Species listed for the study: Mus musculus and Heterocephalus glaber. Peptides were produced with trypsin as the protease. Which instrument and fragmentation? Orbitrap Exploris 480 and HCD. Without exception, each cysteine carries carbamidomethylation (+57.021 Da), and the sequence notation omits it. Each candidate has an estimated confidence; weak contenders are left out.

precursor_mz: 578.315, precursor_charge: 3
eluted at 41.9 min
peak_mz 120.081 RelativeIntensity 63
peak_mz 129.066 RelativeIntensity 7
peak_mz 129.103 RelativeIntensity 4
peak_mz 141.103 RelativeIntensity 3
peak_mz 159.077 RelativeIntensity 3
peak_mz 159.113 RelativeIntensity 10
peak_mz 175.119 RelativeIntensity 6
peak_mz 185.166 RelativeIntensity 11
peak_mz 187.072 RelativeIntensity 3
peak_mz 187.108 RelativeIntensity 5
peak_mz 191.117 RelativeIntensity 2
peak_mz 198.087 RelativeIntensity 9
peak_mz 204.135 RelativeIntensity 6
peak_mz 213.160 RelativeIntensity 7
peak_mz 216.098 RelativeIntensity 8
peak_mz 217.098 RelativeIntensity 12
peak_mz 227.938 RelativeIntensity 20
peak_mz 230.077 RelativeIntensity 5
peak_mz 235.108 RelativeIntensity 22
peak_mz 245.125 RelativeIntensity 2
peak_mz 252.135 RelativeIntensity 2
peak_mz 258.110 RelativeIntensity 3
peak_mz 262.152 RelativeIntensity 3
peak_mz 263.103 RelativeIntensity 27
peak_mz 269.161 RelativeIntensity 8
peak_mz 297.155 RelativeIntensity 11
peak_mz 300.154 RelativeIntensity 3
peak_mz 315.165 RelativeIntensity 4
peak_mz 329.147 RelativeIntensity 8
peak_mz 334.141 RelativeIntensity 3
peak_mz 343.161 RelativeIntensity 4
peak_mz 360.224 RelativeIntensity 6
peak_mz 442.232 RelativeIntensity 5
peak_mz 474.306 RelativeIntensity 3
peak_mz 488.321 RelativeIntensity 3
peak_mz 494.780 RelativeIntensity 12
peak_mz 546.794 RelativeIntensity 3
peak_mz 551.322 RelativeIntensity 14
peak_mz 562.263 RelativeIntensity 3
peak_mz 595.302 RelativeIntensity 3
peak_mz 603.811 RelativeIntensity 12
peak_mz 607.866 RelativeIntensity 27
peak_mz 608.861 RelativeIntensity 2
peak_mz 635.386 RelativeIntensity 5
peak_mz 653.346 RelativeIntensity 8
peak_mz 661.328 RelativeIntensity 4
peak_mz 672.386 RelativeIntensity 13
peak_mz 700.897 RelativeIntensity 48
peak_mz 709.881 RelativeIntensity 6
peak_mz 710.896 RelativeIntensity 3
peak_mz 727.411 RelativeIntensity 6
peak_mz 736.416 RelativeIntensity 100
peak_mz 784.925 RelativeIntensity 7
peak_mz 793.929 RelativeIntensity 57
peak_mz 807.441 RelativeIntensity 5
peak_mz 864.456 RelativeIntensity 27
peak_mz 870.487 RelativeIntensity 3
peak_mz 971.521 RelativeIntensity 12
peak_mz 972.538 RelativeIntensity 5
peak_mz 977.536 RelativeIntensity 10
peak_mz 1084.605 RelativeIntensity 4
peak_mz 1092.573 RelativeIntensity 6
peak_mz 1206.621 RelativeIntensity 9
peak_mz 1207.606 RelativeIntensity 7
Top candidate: GASVIVNDLGGDFKGVGK
P(correct): 0.99
Monoisotopic mass: 1731.9155 Da; Observed mass: 1731.923 Da; Stretches of unproven order: G1-A2, G11-D12, G15-V16, G17-K18
Explained peaks: 120.081 imm(F), 129.066 b_2, 129.103 y_1-H2O, 187.108 y_2-NH3, 198.087 b_3-H2O, 204.135 y_2, 216.098 b_3, 230.077 GGD internal, 297.155 b_4-H2O, 315.165 b_4, 329.147 VND internal, 343.161 NDL internal, 360.224 y_4, 442.232 IVND internal, 488.321 y_5, 546.794 y_11^2, 595.302 y_12-NH3^2, 603.811 y_12^2, 635.386 y_6, 653.346 y_13^2, 709.881 y_14^2, 793.929 y_16-H2O^2, 807.441 y_8, 864.456 y_9, 977.536 y_10, 1092.573 y_11, 1206.621 y_12